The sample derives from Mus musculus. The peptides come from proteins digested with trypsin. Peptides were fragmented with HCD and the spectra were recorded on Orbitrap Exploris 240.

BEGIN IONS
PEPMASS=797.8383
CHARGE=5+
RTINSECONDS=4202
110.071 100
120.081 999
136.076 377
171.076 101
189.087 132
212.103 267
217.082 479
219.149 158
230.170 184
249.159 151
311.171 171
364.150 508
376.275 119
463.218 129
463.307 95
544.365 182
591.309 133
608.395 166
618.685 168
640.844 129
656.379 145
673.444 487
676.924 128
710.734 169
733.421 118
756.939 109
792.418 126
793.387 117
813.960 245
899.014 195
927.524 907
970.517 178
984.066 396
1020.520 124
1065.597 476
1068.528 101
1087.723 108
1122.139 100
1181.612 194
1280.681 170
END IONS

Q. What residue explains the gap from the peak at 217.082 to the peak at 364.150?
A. The observed gap, 147.068, agrees with the residue mass of phenylalanine (F), 147.068.

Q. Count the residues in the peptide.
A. It contains 31 residues.

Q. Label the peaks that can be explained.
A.
- 376.275: y1+ +K(tmt)
- 463.307: y2+ +S
- 673.444: y4+ +PL
- 1087.723: y6+ +GK(tmt)
- 544.365: y6++
- 608.395: y7++ +Q
- 676.924: y8++ +H
- 756.939: y9++ +C(cam)
- 813.960: y10++ +N
- 899.014: y12++ +GI
- 927.524: y13++ +G
- 618.685: y13+++
- 984.066: y14++ +I
- 656.379: y14+++
- 1065.597: y15++ +Y
- 710.734: y15+++
- 1122.139: y16++ +I
- 217.082: b2+ +TD
- 364.150: b3+ +F
- 463.218: b4+ +V
- 189.087: a2+
- 212.103: int. PN
- 311.171: int. PNV
- 110.071: H immonium
- 120.081: F immonium
- 136.076: Y immonium
- 230.170: intact tag

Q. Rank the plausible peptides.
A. TDFVLEFPRPVMPNVIYIGGINC(cam)HQGK(tmt)PLSK(tmt) (near certain, 99%)

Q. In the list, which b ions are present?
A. b2, b3 and b4.

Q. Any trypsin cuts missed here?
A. Zero.

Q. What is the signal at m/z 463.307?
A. m/z 463.307, ion y2+, the last 2 residues (SK), charge 1+.